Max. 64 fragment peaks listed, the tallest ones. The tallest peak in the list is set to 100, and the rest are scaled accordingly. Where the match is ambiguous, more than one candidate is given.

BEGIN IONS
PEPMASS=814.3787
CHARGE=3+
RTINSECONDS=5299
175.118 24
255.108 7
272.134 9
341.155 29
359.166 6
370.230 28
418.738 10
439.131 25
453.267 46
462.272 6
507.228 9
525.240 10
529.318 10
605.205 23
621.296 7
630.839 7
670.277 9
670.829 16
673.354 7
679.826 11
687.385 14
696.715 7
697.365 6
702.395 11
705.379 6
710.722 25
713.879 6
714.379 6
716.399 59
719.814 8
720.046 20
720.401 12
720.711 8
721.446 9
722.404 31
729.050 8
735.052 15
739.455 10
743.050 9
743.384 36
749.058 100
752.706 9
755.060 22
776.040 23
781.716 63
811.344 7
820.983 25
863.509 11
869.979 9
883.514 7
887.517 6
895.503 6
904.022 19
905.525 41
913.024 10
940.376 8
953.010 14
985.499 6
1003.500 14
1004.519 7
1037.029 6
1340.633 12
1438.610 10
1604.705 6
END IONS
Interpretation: LIEEFQDKGPNS[Phospho]VLPLY[Phospho]YR
Match probability: 0.15
Competing matches: LIEEFQDKGPNS[Phospho]VLPLYY[Phospho]R (0.10)
The doubt is over which residue is modified.
Peak labels for the first candidate: 781.716 is prec-H3PO4^3; 175.118 is y1; 670.829 is b12-H3PO4^2; 1003.500 is b8; 1340.633 is b12-H3PO4; 1438.610 is b12; 719.814 is b12^2; 985.499 is b8-H2O

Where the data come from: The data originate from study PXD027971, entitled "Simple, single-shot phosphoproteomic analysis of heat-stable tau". Species listed for the study: Macaca mulatta and Rattus norvegicus. The enzyme used for digestion was trypsin. Source instrument: Q Exactive.